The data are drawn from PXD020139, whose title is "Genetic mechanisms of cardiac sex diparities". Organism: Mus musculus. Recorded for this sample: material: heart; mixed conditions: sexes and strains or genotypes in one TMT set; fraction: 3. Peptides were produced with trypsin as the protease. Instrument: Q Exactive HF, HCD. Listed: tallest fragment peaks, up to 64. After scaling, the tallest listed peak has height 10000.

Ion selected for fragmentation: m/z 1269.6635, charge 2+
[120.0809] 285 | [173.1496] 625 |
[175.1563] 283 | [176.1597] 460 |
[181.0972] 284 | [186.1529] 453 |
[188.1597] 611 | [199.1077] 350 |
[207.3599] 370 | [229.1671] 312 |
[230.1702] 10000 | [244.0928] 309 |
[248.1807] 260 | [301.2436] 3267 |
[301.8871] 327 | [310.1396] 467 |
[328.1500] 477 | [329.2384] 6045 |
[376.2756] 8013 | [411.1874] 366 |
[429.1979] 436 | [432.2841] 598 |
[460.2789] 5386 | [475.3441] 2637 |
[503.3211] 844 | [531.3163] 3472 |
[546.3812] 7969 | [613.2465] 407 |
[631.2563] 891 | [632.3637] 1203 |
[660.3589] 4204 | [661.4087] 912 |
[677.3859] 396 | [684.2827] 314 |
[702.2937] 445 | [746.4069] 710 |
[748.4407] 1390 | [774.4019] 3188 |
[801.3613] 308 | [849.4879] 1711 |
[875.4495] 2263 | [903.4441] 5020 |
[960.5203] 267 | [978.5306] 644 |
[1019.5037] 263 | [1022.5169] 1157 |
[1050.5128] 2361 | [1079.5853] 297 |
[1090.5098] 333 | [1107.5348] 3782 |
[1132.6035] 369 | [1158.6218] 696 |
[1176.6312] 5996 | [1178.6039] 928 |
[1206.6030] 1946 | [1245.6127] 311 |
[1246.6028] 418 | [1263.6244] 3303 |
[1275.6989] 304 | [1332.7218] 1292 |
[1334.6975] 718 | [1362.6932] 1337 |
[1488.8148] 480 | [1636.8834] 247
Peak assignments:
376.2756: y(1)
475.3441: y(2)
546.3812: y(3)
661.4087: y(4)
748.4407: y(5)
849.4879: y(6)
978.5306: y(7)
1079.5853: y(8)
1176.6312: y(9)
1275.6989: y(10)
1332.7218: y(11)
1488.8148: y(13)
329.2384: b(1)
460.2789: b(2)
531.3163: b(3)
660.3589: b(4)
774.4019: b(5)
903.4441: b(6)
1050.5128: b(7)
1107.5348: b(8)
1206.6030: b(9)
1263.6244: b(10)
1362.6932: b(11)
960.5203: y(7)-H2O
1158.6218: y(9)-H2O
1090.5098: b(8)-NH3
1245.6127: b(10)-H2O
1246.6028: b(10)-NH3
301.2436: a(1)
432.2841: a(2)
503.3211: a(3)
632.3637: a(4)
746.4069: a(5)
875.4495: a(6)
1022.5169: a(7)
1178.6039: a(9)
1334.6975: a(11)
181.0972: PT-H2O internal
199.1077: PT internal
244.0928: EN internal
310.1396: PTE-H2O internal
328.1500: PTE internal
429.1979: PTET internal
631.2563: PTETSD internal
120.0809: Imm-F
230.1702: whole tag
Match: (+229.16)-VMAENEFGVGVPTETSDAVK(+229.16) (high, 99%)
Modified residues: a TMT 6/10/11-plex tag on the N-terminus and a TMT 6/10/11-plex tag on K20
Formula: C105[13C]8H182N24[15N]2O37S
Protein match: Titin (Ttn, A2ASS6)
Location: 25978-25997
Organism: Mus musculus
Precursor neutral mass: 2537.312 Da
Order not fixed by the main ion series: none